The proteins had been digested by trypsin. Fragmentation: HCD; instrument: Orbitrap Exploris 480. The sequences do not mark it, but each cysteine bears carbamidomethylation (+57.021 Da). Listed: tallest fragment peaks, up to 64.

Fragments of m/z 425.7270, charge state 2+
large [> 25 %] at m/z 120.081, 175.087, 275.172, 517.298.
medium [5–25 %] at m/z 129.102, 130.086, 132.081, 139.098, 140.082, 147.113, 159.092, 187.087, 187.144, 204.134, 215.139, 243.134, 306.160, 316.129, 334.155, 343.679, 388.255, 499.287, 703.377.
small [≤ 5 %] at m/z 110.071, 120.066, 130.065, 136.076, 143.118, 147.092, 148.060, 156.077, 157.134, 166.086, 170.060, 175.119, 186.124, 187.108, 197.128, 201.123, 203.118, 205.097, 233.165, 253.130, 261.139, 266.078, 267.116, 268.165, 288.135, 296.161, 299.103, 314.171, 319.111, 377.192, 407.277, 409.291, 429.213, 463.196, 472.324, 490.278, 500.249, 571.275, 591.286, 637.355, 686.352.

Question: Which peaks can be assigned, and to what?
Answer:
147.113 → y1
204.134 → y2
275.172 → y3
388.255 → y4
517.298 → y5
703.377 → y6
334.155 → b2
463.196 → b3
129.102 → y1-H2O
130.086 → y1-NH3
186.124 → y2-H2O
187.108 → y2-NH3
499.287 → y5-H2O
686.352 → y6-NH3
343.679 → y6-NH3++
306.160 → a2
215.139 → internal EL-CO
243.134 → internal EL
288.135 → internal WE-CO
296.161 → internal ELA-H2O
314.171 → internal ELA
316.129 → internal WE
429.213 → internal WEL
500.249 → internal WELA
120.081 → imm. F
159.092 → imm. W

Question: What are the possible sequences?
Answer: FWELAGK
Certainty: almost certain, 99%
Next best: n/a

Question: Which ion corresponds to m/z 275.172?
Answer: m/z 275.172 is labelled y3, which refers to the last 3 residues (AGK), charge 1+.

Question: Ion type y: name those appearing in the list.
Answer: y1, y2, y3, y4, y5 and y6.

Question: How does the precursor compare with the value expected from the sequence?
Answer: The deviation from the calculated m/z of 425.7265 is +1.1 ppm.